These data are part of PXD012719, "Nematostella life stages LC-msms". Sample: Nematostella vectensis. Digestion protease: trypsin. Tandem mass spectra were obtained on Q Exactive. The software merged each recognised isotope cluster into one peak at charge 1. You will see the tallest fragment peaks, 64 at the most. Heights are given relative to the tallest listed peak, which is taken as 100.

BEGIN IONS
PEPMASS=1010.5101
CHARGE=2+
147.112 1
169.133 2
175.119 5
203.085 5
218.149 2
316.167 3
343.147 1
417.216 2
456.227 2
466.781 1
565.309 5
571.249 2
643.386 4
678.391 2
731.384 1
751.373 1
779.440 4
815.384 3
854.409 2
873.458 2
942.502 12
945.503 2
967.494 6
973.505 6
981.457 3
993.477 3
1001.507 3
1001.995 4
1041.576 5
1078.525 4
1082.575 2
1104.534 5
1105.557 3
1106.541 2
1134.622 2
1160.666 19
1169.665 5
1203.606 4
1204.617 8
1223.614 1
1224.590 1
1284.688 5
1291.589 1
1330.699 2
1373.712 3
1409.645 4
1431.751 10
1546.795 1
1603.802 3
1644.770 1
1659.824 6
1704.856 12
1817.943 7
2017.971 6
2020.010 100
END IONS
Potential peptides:
1) MALTGDFDKVYTIGSVFR [99%]
PTMs: none
Error: -3.9 ppm
From protein: Aspartate--tRNA ligase, cytoplasmic (NEMVEDRAFT_v1g205625, A7S265)
Location: 261-278
Annotated peaks: 175.119 y(1), 203.085 b(2), 316.167 b(3), 417.216 b(4), 456.227 b(5)-H2O, 565.309 y(5), 571.249 b(6)-H2O, 678.391 y(6), 779.440 y(7), 942.502 y(8), 1001.507 precursor-H2O²⁺, 1001.995 precursor-NH3²⁺, 1041.576 y(9), 1078.525 b(10), 1169.665 y(10), 1284.688 y(11), 1431.751 y(12), 1546.795 y(13), 1603.802 y(14), 1704.856 y(15), 1817.943 y(16), 2020.010 precursor